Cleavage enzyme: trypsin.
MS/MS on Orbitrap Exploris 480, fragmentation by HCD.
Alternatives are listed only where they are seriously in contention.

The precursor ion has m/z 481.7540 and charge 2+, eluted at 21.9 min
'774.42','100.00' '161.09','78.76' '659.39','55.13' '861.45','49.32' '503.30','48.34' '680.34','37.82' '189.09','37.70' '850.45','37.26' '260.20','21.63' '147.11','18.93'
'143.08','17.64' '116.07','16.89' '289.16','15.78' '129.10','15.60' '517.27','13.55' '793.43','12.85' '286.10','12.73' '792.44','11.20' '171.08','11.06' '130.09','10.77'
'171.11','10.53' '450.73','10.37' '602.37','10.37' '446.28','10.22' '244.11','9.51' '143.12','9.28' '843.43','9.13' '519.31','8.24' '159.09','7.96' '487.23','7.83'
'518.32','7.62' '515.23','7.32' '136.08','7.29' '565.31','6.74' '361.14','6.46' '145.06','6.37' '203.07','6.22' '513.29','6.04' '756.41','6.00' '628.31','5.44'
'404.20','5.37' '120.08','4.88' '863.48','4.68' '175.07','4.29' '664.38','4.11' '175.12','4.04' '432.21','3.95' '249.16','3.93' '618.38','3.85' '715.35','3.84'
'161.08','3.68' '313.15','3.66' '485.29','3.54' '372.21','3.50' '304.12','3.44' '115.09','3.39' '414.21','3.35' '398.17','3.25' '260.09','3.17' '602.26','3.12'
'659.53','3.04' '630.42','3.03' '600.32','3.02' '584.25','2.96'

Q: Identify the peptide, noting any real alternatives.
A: TSDGVGWLK
Probability correct: 99%

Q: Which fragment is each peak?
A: {"y1-18": 129.10, "y1-17": 130.09, "y1": 147.11, "imm. W": 159.09, "a2": 161.09, "b2-18": 171.08, "int SD-28": 175.07, "b2": 189.09, "int SD": 203.07, "int GW": 244.11, "int SDG": 260.09, "y2": 260.20, "b3-18": 286.10, "b3": 304.12, "b4": 361.14, "y3": 446.28, "y4-18": 485.29, "y4": 503.30, "y5": 602.37, "y6": 659.39, "y7-18": 756.41, "y7": 774.42, "y8-18": 843.43, "y8": 861.45}

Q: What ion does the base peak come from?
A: Ion: y7. m/z: 774.42. Corresponds to the last 7 residues (DGVGWLK), charge 1+.

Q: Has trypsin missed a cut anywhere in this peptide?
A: No.

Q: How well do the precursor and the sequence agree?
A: Against the calculated m/z of 481.7507, the error is +6.8 ppm.

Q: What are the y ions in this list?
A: y1, y2, y3, y4, y5, y6, y7 and y8.